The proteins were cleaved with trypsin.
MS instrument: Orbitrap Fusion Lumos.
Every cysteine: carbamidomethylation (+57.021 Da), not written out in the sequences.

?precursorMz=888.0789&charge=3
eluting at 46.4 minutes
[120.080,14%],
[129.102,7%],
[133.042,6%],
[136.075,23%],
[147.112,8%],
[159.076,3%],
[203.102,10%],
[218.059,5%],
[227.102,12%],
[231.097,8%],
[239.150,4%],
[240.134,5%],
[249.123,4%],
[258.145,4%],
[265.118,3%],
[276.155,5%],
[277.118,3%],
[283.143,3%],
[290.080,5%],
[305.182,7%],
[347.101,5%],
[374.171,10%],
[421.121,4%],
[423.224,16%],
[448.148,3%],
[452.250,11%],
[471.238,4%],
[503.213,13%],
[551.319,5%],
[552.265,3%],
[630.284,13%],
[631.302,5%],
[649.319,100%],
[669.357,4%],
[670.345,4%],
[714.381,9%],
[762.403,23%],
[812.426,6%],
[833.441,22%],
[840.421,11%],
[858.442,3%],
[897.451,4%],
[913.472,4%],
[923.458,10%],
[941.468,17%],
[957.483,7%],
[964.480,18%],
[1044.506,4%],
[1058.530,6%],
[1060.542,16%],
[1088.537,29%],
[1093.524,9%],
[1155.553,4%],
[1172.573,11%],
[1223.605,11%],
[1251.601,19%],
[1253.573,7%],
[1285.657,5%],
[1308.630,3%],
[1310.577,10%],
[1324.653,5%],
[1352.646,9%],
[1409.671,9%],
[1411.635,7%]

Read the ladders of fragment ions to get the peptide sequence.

The precursor ion at m/z 888.0789 carries charge 3+, so its neutral mass is 2661.215 Da.

y series, reading in from the C-terminus, initial value water plus a proton (19.018):
y1 147.112: +128.094 = K
y2 276.155: +129.043 = E
y3 423.224: +147.069 = F
y4 552.265: +129.041 = E
y5 649.319: +97.054 = P
y6 762.403: +113.084 = L/I
y7 833.441: +71.038 = A
y8 964.480: +131.039 = M
y9 1093.524: +129.044 = E
y11 1310.577: +217.053 = a gap consistent with C(+57.02) + G
y12 1411.635: +101.058 = T
The whole peptide (MH+) lies 1250.59 above the last y ion, matching a gap of unknown composition

Take a proton (1.007) as the start and read the b series from the N-terminus:
b2 231.097: +230.090 = a gap consistent with E + T, or M + V
b ion 630.284: +399.187 = a gap of unknown composition
b ion 840.421: +210.137 = a gap consistent with L/I + P
b ion 941.468: +101.047 = T
b ion 1088.537: +147.069 = F
b ion 1251.601: +163.064 = Y
b ion 1352.646: +101.045 = T
b ion 1409.671: +57.025 = G

The complement of y 1093.524 lies 160.03 from b 1409.671: C(+57.02)

Reading, N- to C-terminus: {230.090}{399.187}{210.137}TFYTGCEMALPEFEK (unresolved stretches are given as masses). Each L may be isoleucine.

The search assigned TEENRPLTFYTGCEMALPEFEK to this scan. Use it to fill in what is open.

The gap of 230.090 is TE, calculated 230.090.
The gap of 399.187 is ENR, calculated 399.187.
The gap of 210.137 is PL, calculated 210.137.
Its calculated mass is 2661.209 Da, and the precursor gives 2661.215.

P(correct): 99%
Fragment matches:
120.080: imm. F
129.102: y1-H2O
133.042: imm. C(cam)
136.075: imm. Y
147.112: y1
159.076: int. TG
203.102: a2
218.059: int. GC
227.102: int. PE
231.097: b2
249.123: int. TF
258.145: y2-H2O
265.118: int. YT
276.155: y2
277.118: int. EF
290.080: int. CE
347.101: int. GCE
374.171: int. PEF
421.121: int. CEM
423.224: y3
448.148: int. TGCE
471.238: b8++
503.213: int. PEFE
552.265: y4
630.284: b5
631.302: y5-H2O
649.319: y5
762.403: y6
812.426: a7
833.441: y7
840.421: b7
913.472: a8
923.458: b8-H2O
941.468: b8
964.480: y8
1060.542: a9
1088.537: b9
1093.524: y9
1223.605: a10
1251.601: b10
1310.577: y11
1324.653: a11
1352.646: b11
1409.671: b12
1411.635: y12
Likely co-fragmented peptide: QKSETISTQDMQLNTGWYVFGTK (3+), giving y3 305.182, y4 452.250, y5 551.319, y6 714.381, y8 957.483, y9 1058.530, y10 1172.573, y11 1285.657